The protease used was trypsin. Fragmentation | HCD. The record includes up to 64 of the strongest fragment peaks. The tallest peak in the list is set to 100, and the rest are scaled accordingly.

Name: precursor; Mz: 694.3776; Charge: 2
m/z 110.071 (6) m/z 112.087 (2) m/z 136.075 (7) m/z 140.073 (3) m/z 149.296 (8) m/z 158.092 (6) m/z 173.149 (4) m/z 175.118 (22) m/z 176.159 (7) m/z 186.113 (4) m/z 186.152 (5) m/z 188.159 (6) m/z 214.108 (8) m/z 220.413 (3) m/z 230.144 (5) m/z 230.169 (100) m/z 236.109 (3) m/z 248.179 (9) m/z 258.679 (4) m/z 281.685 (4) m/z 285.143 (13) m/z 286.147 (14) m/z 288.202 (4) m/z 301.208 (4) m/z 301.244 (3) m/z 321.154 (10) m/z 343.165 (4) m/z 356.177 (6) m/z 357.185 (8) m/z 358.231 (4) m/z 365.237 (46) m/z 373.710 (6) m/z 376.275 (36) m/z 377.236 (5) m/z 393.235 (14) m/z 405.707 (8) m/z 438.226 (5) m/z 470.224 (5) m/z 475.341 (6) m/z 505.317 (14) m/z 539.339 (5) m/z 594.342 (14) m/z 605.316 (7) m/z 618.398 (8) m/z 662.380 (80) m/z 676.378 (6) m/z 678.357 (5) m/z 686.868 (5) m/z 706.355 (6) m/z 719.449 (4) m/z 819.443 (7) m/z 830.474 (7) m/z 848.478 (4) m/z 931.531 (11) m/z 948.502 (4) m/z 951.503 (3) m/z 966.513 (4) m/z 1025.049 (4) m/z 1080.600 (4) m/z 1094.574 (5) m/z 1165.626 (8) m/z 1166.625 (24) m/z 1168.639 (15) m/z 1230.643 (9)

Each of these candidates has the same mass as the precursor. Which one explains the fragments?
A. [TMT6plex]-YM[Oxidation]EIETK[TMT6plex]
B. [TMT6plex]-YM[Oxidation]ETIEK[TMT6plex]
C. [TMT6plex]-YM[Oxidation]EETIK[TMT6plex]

Best fit: B

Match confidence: very strong, 99%
Marked peaks:
136.075  Y immonium
230.169  whole tag
365.237  a(1)
376.275  y(1)
393.235  b(1)
505.317  y(2)
605.316  b(3)-CH4SO
618.398  y(3)
662.380  precursor-CH4SO++
706.355  b(4)-CH4SO
719.449  y(4)
819.443  b(5)-CH4SO
830.474  y(5)-H2O
848.478  y(5)
931.531  y(6)-CH4SO